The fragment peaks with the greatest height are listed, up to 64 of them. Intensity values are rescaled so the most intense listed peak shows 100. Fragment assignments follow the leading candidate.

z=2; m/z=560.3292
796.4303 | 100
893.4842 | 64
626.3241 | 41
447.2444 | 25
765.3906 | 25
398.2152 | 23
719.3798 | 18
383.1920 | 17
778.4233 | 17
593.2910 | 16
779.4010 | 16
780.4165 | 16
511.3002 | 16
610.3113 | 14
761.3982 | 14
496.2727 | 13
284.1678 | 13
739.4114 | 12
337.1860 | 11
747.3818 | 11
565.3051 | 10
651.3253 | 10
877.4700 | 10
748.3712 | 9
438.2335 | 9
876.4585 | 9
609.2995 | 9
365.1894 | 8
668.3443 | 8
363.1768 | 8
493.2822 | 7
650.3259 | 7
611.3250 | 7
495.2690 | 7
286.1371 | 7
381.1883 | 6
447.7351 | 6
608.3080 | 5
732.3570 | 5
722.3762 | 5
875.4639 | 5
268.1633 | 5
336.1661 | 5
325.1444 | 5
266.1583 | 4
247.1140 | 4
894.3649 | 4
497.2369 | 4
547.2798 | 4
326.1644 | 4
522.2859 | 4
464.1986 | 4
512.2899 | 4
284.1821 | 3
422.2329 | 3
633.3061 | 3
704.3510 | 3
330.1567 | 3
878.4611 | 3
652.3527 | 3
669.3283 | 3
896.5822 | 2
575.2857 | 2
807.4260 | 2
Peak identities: {"284.1678": "y2 +HK", "398.2152": "y3 +N", "511.3002": "y4 +L", "626.3241": "y5 +D", "739.4114": "y6 +L", "796.4303": "y7 +G", "893.4842": "y8 +P", "447.2444": "y8++", "381.1883": "y3-NH3", "608.3080": "y5-H2O", "609.2995": "y5-NH3", "722.3762": "y6-NH3", "778.4233": "y7-H2O", "779.4010": "y7-NH3", "875.4639": "y8-H2O", "876.4585": "y8-NH3", "438.2335": "y8-H2O++", "495.2690": "y9-NH3++", "268.1633": "int LPG", "286.1371": "int GLD", "383.1920": "int PGLD", "496.2727": "int PGLDL"}
Plausible peptides:
1) LLPGLDLNHK (prob. 99%)
Modified residues: none; Monoisotopic mass: 1118.6448 Da; Share of listed intensity explained: 59%; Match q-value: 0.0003; Source protein: Neprilysin (Mme, Q61391); Organism: Mus musculus; Neutral mass: 1118.644 Da; Stretches of unproven order: H9-K10

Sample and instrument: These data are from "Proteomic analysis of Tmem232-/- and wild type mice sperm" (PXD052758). Derived from Mus musculus. Proteins were subjected to digestion with trypsin. Measurements were performed with timsTOF Pro as the instrument. Peaks come from MaxQuant's processed lists, in which most multiply charged fragments are given as 1+.